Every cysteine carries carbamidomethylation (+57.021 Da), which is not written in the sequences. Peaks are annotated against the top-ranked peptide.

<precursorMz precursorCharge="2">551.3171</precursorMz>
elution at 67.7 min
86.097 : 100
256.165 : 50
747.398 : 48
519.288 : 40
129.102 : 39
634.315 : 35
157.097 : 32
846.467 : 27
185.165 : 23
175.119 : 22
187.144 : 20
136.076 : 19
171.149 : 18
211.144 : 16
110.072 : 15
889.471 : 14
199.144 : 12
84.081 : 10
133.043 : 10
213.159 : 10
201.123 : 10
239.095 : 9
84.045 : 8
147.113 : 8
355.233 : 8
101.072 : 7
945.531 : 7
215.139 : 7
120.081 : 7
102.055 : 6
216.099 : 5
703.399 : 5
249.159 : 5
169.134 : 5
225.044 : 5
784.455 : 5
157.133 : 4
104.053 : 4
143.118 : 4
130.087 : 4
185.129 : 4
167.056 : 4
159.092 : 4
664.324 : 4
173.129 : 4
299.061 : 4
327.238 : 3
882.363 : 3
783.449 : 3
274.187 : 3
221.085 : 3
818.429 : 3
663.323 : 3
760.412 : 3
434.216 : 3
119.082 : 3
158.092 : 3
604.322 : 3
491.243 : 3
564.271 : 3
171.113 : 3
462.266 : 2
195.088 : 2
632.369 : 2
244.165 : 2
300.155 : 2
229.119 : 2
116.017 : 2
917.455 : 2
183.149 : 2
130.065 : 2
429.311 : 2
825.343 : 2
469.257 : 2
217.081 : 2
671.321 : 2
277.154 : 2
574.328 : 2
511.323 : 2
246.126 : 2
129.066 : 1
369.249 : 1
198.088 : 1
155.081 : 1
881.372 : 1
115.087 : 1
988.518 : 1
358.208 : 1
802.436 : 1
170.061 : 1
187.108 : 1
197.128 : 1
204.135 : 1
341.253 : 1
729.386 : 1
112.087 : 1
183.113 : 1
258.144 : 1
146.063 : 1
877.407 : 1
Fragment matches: [(175.119, "y1 +R"), (274.187, "y2 +V"), (462.266, "y4 +ST"), (519.288, "y5 +G"), (634.315, "y6 +D"), (747.398, "y7 +I"), (846.467, "y8 +V"), (945.531, "y9 +V"), (157.097, "b2 +GV"), (256.165, "b3 +V"), (355.233, "b4 +V"), (158.092, "y1-NH3"), (358.208, "y3-NH3"), (729.386, "y7-H2O"), (129.102, "a2"), (327.238, "a4"), (171.149, "int(VV-CO)"), (173.129, "int(TV-CO)"), (183.113, "int(TV-H2O)"), (185.165, "int(VI-CO)"), (199.144, "int(VV)"), (201.123, "int(TV)"), (213.159, "int(VI)"), (229.119, "int(ID)"), (86.097, "imm(L/I)"), (112.087, "imm(R-NH3)")]
Match: GVVVIDGSTVR
Est. probability: 0.99
Theoretical neutral mass: 1100.6190 Da | Precursor error: +0.6 ppm | Bonds covered: 8 of 10 | Neutral mass: 1100.620 Da

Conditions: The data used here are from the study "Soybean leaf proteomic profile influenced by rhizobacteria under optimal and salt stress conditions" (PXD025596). Taxonomy: Glycine max. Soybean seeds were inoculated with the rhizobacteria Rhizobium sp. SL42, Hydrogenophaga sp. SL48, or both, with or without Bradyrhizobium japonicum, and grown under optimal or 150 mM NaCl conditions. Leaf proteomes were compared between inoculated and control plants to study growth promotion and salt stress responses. Sample details: material: leaf; setting: growth chamber, vermiculite; time: 28 days after planting. Proteins were proteolysed with trypsin. MS used: Q Exactive HF.